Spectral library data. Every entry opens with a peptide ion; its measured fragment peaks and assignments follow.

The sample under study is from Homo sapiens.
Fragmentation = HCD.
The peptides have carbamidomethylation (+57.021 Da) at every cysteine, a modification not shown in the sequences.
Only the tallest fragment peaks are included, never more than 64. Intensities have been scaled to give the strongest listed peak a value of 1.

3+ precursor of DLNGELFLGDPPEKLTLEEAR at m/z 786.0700
120.081	0.07 = F immonium
129.102	0.02
136.075	0.02
172.071	0.03 = internal-NG
175.119	0.05 = y(1)
183.149	0.05
201.123	0.27 = a(2)
211.144	0.03
229.118	0.08 = b(2)
233.164	0.03 = internal-LF-CO
246.156	0.06 = y(2)
261.159	0.04 = internal-LF
300.154	0.03 = internal-GEL
301.113	0.07 = internal-NGE
343.163	0.03 = b(3)
375.197	0.02 = y(3)
397.171	0.04
400.178	0.03 = b(4)
401.149	0.02
414.197	0.03 = internal-LNGE
433.205	0.02 = internal-FLGD
452.249	0.04 = internal-PPEK
494.187	0.02
512.198	0.04 = b(5)-NH3
529.223	0.04 = b(5)
546.292	0.02
553.309	0.02
593.324	0.06 = y(10)++
617.322	0.03 = y(5)
625.282	0.02 = b(6)-NH3
641.852	1.00 = y(11)++
679.876	0.05
680.382	0.07
682.318	0.03
718.370	0.07 = y(6)
727.877	0.07 = y(13)++
728.388	0.07
728.901	0.08
776.387	0.04
776.883	0.04
784.419	0.13 = y(14)++
795.397	0.02
795.897	0.04
796.400	0.06
831.456	0.06 = y(7)
857.953	0.16 = y(15)++
903.471	0.04
914.496	0.12 = y(16)++
959.547	0.04 = y(8)
979.519	0.04
1005.536	0.15
1007.529	0.08 = y(18)++
1037.551	0.03
1052.050	0.02
1052.557	0.04
1056.524	0.03
1064.553	0.06 = y(19)++
1108.595	0.03
1185.649	0.05 = y(10)
1282.698	0.20 = y(11)
1358.751	0.03
1359.753	0.05
1454.725	0.03
1455.752	0.03
Chance of being right: 99%

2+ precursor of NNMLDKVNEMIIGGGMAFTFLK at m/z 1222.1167
120.080	0.18 = F immonium
129.101	0.28 = y(1)-H2O
130.085	0.08 = y(1)-NH3
136.075	0.08
147.112	0.20 = y(1)
175.118	0.06
184.071	0.07
212.065	0.14 = b(2)-NH3
226.117	0.07
229.091	1.00 = b(2)
244.091	0.06 = internal-NE
244.128	0.11 = internal-DK
249.122	0.13 = internal-FT
260.195	0.24 = y(2)
302.148	0.07 = internal-AFT-H2O
320.158	0.10 = internal-AFT
332.136	0.12 = a(3)
343.105	0.19 = b(3)-NH3
357.211	0.09 = internal-LDK
360.131	0.89 = b(3)
374.147	0.11
375.130	0.10 = internal-NEM
378.179	0.07
389.180	0.06
407.262	0.32 = y(3)
428.192	0.07
446.257	0.08
456.186	0.06 = b(4)-NH3
473.214	0.20 = b(4)
474.195	0.07 = internal-NMLD
488.214	0.11 = internal-NEMI
508.309	0.35 = y(4)
571.214	0.10 = b(5)-NH3
588.240	0.16 = b(5)
595.264	0.07
604.251	0.11
651.808	0.07 = b(11)++
655.377	0.24 = y(5)
699.309	0.08 = b(6)-NH3
716.335	0.08 = b(6)
717.328	0.10
726.414	0.18 = y(6)
797.393	0.22 = b(7)-H2O
798.382	0.11 = b(7)-NH3
815.402	0.32 = b(7)
830.403	0.11
864.400	0.07
882.413	0.07
914.477	0.09 = y(8)
929.440	0.06 = b(8)
971.496	0.13 = y(9)
1028.516	0.53 = y(10)
1058.486	0.09 = b(9)
1141.600	0.33 = y(11)
1158.603	0.08
1189.525	0.11 = b(10)
1254.684	0.16 = y(12)
1285.581	0.06 = b(11)-NH3
1302.608	0.13 = b(11)
1385.724	0.14 = y(13)
1415.690	0.08 = b(12)
1514.765	0.10 = y(14)
1628.806	0.24 = y(15)
1727.871	0.12 = y(16)
Chance of being right: 99%

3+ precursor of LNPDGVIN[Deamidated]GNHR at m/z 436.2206
120.081	0.19
129.102	0.07
130.085	0.04
136.075	0.07
141.102	0.05
145.039	0.03
147.113	0.06
171.076	0.05
171.149	0.04
175.119	0.31 = y(1)
183.113	0.36
185.092	0.09 = internal-PD-CO
191.118	0.05
191.344	0.04
200.139	0.21 = a(2)
201.122	0.04
201.530	0.04
210.950	0.09
211.108	0.28 = b(2)-NH3
212.946	0.10
213.086	0.18 = internal-PD
217.082	0.05
228.134	0.39 = b(2)
231.114	0.05
242.124	0.04 = y(4)++
244.129	0.05
261.095	0.04
270.108	0.36 = internal-PDG
272.125	0.06 = internal-DGV
279.147	0.04
282.695	0.04
299.638	0.08 = y(5)++
312.180	0.06 = y(2)
323.172	0.09
325.887	0.04
327.166	0.11
341.182	0.59
354.181	0.05
356.179	0.09 = y(6)++
357.247	0.07
360.512	0.21 = y(10)+++
369.176	0.40 = internal-PDGV
381.173	0.05
406.752	0.06
434.226	0.06 = y(8)++
483.243	0.44 = y(4)
540.263	0.38 = y(10)++
553.824	0.27
556.264	0.06
559.237	0.06
580.264	0.09
597.286	0.05 = y(11)++
598.268	1.00 = y(5)
603.853	0.05
645.360	0.10
668.374	0.06
677.938	0.05
702.373	0.09
711.354	0.79 = y(6)
712.346	0.33
713.358	0.06
810.425	0.07 = y(7)
867.441	0.24 = y(8)
982.463	0.19 = y(9)
Chance of being right: 99%